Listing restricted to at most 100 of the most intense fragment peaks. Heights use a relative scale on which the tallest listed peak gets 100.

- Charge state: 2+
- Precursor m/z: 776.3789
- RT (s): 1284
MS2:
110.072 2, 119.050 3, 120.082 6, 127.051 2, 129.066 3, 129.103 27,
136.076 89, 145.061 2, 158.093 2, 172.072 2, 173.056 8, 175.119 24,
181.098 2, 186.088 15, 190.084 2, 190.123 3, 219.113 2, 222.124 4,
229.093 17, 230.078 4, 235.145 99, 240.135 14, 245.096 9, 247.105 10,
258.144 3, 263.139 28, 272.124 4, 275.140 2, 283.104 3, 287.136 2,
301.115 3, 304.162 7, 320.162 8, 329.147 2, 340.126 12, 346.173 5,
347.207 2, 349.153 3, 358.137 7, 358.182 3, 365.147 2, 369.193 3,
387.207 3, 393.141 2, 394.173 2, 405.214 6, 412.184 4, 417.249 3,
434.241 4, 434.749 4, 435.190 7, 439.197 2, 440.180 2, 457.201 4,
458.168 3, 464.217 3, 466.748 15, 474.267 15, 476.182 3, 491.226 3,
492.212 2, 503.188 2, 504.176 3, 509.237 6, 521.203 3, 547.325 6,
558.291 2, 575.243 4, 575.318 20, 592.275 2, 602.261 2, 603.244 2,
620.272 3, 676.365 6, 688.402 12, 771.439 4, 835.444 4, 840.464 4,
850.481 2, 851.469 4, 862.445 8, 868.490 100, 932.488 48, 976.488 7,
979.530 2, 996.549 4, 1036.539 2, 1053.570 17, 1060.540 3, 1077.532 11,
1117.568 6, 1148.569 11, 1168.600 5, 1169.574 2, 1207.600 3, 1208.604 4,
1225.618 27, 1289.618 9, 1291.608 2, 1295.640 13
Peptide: YVGDGQPM[+15.9949]ITGLER (prob. 99%)
Modifications: oxidation on M8; Calculated monoisotopic mass: 1550.7399 Da; Precursor error: +2.2 ppm; Explained intensity: 70%; Cleavages seen: 12 of 13; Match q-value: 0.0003; Protein match: Small ribosomal subunit protein uS8 (rpsH, A0A0K2G9M0); Neutral mass: 1550.743 Da
Peak assignments: 136.076 (immonium Y), 145.061 (int(GD-CO)), 158.093 (y1-NH3), 173.056 (int(GD)), 175.119 (y1), 186.088 (int(GQ)), 230.078 (int(GDG)), 235.145 (a2), 245.096 (int(PM[+15.9949])), 263.139 (b2), 272.124 (int(VGD)), 287.136 (y2-NH3), 301.115 (int(DGQ)), 304.162 (y2), 320.162 (b3), 329.147 (int(VGDG)), 358.137 (int(GDGQ)), 358.182 (int(PM[+15.9949]I)), 417.249 (y3), 434.749 (y8-CH4SO 2+), 435.190 (b4), 464.217 (a5), 466.748 (y8 2+), 474.267 (y4), 492.212 (b5), 558.291 (y5-NH3), 575.318 (y5), 592.275 (a6), 602.261 (b6-H2O), 603.244 (b6-NH3), 620.272 (b6), 688.402 (y6), 771.439 (y7-CH4SO), 835.444 (y7), 868.490 (y8-CH4SO), 932.488 (y8), 996.549 (y9-CH4SO), 1053.570 (y10-CH4SO), 1060.540 (y9), 1117.568 (y10), 1168.600 (y11-CH4SO), 1225.618 (y12-CH4SO), 1289.618 (y12)
Apparently also in the isolation window: EKFATNWELSTAR (2+, m/z 776.89): 258.144 (b2), 347.207 (y3), 405.214 (b3), 547.325 (y5), 676.365 (y6), 862.445 (y7), 976.488 (y8), 1077.532 (y9), 1148.569 (y10), 1295.640 (y11)

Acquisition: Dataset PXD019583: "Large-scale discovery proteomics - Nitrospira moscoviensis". Sample species: Nitrospira moscoviensis. Recorded for this sample: strain: M-1; genome: NZ_CP011801.1; material: cells; medium: NOB mineral salts medium with nitrite; setting: membrane bioreactor, steady state; extract: membrane protein fraction (DDM solubilised). Cleaved with trypsin. Instrument = Q Exactive.